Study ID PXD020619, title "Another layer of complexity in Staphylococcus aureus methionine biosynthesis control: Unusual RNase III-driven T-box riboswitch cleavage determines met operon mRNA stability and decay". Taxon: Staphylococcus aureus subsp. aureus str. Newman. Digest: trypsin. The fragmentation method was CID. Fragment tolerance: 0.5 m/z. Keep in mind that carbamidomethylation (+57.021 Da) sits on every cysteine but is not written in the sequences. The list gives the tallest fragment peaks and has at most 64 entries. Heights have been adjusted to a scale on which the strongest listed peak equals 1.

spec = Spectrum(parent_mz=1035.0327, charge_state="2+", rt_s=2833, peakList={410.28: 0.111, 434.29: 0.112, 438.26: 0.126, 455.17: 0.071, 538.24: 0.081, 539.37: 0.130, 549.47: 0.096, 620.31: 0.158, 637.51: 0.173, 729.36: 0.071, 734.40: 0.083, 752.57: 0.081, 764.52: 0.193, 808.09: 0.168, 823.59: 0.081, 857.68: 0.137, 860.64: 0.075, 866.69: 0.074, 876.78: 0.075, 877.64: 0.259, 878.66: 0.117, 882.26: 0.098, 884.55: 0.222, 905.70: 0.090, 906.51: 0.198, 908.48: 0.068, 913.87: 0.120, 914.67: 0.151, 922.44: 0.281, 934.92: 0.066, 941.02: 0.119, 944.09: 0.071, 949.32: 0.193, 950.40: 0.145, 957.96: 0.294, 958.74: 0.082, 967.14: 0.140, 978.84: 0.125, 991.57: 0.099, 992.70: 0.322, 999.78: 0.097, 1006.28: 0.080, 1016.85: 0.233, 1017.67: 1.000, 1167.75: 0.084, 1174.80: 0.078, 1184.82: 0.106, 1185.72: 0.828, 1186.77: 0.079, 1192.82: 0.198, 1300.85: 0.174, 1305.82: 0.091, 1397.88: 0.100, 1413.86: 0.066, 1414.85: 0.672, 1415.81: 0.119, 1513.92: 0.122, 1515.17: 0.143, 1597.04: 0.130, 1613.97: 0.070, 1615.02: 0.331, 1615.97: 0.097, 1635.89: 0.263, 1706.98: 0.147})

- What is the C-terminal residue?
  K = lysine.

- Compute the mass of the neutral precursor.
  2068.051 Da = 2 × (m/z − 1.00728).

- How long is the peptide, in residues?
  Peptide length = 20 residues.

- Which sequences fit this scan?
  1. LGANVTVNDGK(+8)DLSQDAHAK(+8) [almost certain, 99%]

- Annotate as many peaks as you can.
  y4 (434.29) | b6-NH3 (539.37) | y5 (549.47) | b7-H2O (637.51) | b8-NH3 (752.57) | y7 (764.52) | y15++ (808.09) | y16++ (857.68) | y8-NH3 (860.64) | b9-H2O (866.69) | y8 (877.64) | y8 M+1 (878.66) | b9 (884.55) | y17++ (914.67) | y19++ (978.84) | y9 (992.70) | y11-H2O (1167.75) | b12-H2O (1174.80) | y11 (1185.72) | y11 M+1 (1186.77) | b12 (1192.82) | y12 (1300.85) | b13 (1305.82) | y13 (1414.85) | y13 M+1 (1415.81) | y14 (1513.92) | y15 (1615.02) | y15 M+1 (1615.97) | b16 (1635.89) | b17 (1706.98)

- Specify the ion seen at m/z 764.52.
  The ion y7 accounts for m/z 764.52: the last 7 residues (SQDAHAK), charge 1+.

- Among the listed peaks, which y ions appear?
  y4, y5, y7, y8, y9, y11, y12, y13, y14, y15, y16, y17 and y19.